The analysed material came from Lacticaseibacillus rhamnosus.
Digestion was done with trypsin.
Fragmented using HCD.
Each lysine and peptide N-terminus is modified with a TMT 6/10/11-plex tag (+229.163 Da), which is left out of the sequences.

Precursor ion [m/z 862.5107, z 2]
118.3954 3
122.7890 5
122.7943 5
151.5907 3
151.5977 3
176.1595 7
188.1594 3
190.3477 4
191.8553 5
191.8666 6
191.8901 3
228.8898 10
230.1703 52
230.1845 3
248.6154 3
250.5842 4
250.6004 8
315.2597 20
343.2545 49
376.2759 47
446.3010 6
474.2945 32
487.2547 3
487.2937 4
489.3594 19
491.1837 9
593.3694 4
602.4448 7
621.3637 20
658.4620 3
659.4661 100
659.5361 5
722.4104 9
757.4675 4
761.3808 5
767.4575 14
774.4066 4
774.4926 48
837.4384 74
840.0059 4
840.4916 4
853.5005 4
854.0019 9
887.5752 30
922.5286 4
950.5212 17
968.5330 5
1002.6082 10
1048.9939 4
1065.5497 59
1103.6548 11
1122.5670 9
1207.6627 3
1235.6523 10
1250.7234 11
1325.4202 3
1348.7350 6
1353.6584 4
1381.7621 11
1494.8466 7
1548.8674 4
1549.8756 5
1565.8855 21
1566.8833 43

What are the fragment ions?
376.2759  y1
489.3594  y2
602.4448  y3
659.4661  y4
774.4926  y5
887.5752  y6
1002.6082  y7
1103.6548  y8
1250.7234  y9
1381.7621  y10
343.2545  b1
474.2945  b2
621.3637  b3
722.4104  b4
837.4384  b5
950.5212  b6
1065.5497  b7
1122.5670  b8
1235.6523  b9
1348.7350  b10
757.4675  y5-NH3
315.2597  a1
446.3010  a2
593.3694  a3
922.5286  a6
1207.6627  a9
853.5005  precursor-H2O^2
854.0019  precursor-NH3^2
230.1703  tag ion

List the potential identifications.
- LMFTDIN[Deamidated]GIIK | 99%